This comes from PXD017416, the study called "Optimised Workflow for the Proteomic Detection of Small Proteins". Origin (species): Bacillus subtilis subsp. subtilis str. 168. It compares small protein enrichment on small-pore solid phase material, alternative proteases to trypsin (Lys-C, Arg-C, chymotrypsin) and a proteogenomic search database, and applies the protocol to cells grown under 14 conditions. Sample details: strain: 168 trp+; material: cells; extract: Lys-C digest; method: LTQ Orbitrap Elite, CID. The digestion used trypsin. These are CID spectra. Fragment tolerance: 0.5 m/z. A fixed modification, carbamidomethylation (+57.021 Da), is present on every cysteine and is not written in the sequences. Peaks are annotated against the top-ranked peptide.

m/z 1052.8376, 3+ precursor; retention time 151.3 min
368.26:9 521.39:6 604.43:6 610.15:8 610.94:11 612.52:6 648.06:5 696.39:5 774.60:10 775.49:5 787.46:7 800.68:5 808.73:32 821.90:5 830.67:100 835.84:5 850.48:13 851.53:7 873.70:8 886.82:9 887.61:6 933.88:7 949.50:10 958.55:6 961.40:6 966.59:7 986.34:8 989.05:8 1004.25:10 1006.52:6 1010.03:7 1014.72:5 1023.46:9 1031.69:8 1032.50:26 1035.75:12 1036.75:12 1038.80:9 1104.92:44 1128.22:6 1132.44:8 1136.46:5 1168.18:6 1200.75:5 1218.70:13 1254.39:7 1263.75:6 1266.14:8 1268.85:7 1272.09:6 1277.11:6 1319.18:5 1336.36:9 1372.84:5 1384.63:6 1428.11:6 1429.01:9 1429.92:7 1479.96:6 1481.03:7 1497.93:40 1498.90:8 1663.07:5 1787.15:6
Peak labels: b4 (521.39); y6 (604.43); y8 (774.60); y8 isotope (775.49); y16++ (830.67); b7 (850.48); b7 isotope (851.53); y9 (873.70); y17++ (886.82); b8 (949.50); y19++ (1004.25); b9 (1006.52); y20++ (1032.50); y22++ (1104.92); y24++ (1218.70); y25-H2O++ (1266.14); b13 (1384.63); b14-H2O (1479.96); b14 (1497.93); b14 isotope (1498.90)
Candidates, best first:
  [Carbamyl]-AENYSLEVGSGSFIPGFEDQLVGLEAGAEK: 40%
  something unlisted: 60%
Precursor neutral mass: 3155.491 Da